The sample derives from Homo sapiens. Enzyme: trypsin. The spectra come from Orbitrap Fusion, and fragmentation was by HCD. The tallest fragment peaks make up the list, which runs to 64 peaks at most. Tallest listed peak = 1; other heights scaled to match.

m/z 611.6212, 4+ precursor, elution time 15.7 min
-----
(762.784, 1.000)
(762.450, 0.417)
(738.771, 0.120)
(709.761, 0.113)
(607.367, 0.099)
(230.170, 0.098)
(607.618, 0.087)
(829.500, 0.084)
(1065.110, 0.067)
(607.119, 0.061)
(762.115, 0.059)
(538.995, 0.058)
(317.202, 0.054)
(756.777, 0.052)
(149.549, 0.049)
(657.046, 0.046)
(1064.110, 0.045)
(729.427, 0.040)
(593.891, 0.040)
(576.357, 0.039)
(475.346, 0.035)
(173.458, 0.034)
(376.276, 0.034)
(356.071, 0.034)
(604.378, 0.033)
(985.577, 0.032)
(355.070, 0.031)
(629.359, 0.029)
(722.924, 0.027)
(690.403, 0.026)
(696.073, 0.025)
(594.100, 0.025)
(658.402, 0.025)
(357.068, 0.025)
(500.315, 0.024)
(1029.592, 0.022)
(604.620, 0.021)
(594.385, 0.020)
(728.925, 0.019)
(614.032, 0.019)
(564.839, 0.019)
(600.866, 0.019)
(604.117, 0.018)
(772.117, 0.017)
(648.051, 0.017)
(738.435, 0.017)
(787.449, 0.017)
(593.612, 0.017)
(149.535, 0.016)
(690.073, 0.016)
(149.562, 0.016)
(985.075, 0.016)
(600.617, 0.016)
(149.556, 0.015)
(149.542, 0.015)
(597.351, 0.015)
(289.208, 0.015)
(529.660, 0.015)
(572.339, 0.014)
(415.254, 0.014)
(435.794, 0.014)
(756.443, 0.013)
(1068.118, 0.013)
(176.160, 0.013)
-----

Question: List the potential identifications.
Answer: (tmt)-SPVK(tmt)EEEK(tmt)PQEVK(tmt)
Conf.: 0.99

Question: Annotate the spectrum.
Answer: 376.276: y1; 475.346: y2; 829.500: y5; 415.254: y5(2+); 658.402: y7(2+); 722.924: y8(2+); 787.449: y9(2+); 709.761: y12(3+); 317.202: b1; 435.794: b4(2+); 500.315: b5(2+); 564.839: b6(2+); 629.359: b7(2+); 538.995: b8(3+); 614.032: b10(3+); 985.075: b11(2+); 657.046: b11(3+); 690.073: b12(3+); 289.208: a1; 607.119: prec-H2O(4+); 607.367: prec-NH3(4+); 230.170: whole tag; 607.618: prec-NH3(4+) isotope; 690.403: b12(3+) isotope; 985.577: b11(2+) isotope

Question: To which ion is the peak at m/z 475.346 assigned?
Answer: That's y2 at m/z 475.346, in other words the last 2 residues (VK), charge 1+.

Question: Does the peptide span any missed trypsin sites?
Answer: The number of missed sites is 1: after K4.

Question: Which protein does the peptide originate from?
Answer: Neurofilament heavy polypeptide (NEFH, P12036), residues 822 to 834.

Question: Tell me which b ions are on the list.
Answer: b1, b4, b5, b6, b7, b8, b10, b11 and b12.